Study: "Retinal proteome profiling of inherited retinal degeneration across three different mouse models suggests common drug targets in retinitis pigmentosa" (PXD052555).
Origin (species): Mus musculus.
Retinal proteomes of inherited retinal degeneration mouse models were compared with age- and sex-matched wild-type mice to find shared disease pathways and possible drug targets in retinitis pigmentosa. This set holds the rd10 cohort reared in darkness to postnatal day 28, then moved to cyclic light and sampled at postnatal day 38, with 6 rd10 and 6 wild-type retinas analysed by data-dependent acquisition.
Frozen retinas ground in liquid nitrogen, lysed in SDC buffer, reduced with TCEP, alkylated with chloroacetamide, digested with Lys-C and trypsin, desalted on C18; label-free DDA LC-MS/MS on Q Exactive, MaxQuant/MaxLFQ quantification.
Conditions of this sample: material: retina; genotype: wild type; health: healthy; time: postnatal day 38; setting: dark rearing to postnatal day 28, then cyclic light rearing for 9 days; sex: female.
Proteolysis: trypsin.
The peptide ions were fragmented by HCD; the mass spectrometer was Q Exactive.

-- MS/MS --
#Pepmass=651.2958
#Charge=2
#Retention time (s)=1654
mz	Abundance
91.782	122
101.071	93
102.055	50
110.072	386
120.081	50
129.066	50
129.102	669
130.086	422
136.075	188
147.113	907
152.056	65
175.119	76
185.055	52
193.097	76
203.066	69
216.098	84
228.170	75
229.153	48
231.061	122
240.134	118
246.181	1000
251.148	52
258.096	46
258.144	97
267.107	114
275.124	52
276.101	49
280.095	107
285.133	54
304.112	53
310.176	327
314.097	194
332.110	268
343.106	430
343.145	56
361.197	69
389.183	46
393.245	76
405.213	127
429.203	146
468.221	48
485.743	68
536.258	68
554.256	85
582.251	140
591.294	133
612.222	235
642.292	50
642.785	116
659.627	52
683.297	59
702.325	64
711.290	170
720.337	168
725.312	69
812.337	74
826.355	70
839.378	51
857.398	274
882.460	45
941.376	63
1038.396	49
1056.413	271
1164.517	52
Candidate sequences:
#1 DDTLHETEDVK	high
Chemical formula: C53H84N14O24 | Mass error: -1.0 ppm | Matched intensity: 67% | Bonds covered: 9 of 10 | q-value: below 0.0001 | Organism: Mus musculus
Peak identities: 102.06: immonium E | 110.07: immonium H | 129.10: y1-18 | 130.09: y1-17 | 147.11: y1 | 203.07: a2 | 228.17: y2-18 | 229.15: y2-17 | 231.06: b2 | 246.18: y2 | 251.15: internal LH | 267.11: internal HE | 304.11: a3 | 314.10: b3-18 | 332.11: b3 | 429.20: y7(2+) | 485.74: y8(2+) | 554.26: a5 | 582.25: b5 | 591.29: y5 | 642.29: precursor-18(2+) | 642.79: precursor-17(2+) | 683.30: a6 | 702.33: y6-18 | 711.29: b6 | 720.34: y6 | 812.34: b7 | 839.38: y7-18 | 857.40: y7 | 941.38: b8 | 1038.40: b9-18 | 1056.41: b9